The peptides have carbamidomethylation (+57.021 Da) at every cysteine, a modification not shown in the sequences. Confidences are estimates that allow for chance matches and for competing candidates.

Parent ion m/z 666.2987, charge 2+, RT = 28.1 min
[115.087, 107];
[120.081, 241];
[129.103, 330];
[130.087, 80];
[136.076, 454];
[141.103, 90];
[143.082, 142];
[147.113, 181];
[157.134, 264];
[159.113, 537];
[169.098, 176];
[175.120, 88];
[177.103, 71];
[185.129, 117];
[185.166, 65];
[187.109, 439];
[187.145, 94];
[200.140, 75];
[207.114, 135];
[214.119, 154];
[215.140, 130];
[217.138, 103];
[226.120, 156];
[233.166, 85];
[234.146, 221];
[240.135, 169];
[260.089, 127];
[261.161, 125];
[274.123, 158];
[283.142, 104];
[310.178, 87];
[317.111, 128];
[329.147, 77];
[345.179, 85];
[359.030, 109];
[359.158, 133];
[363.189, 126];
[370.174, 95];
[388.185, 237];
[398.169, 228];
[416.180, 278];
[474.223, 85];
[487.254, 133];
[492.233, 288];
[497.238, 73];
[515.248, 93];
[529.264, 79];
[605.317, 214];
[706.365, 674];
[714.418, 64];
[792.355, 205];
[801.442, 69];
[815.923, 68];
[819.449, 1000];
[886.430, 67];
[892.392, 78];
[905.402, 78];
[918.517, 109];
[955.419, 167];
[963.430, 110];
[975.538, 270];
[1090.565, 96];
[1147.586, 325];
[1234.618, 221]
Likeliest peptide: AAAYYGSEDAWK
Posterior probability: 90%
Chemical formula: C61H82N14O20 | Error: -0.1 ppm | Matched intensity: 16% | Backbone bonds with an ion: 5 of 11 | Observed mass: 1330.583 Da | Stretches of unproven order: G6-W11
Identified fragments: immonium Y at 136.076; y(1)-H2O at 129.103; y(7) at 792.355; y(1) at 147.113; y(8) at 955.419; b(3) at 214.119; b(2) at 143.082; a(2) at 115.087; y(1)-NH3 at 130.087

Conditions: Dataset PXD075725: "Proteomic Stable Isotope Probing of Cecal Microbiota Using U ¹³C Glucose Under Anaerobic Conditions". Experimental condition: organism: mouse cecal microbiota; treatment: 100% U-13C glucose labelling; medium: deoxygenated M9 medium with 0.3 g/L sodium thioglycolate; setting: anaerobic incubation. Protein cleavage by trypsin. Spectra from Orbitrap Fusion Lumos, fragmentation method HCD.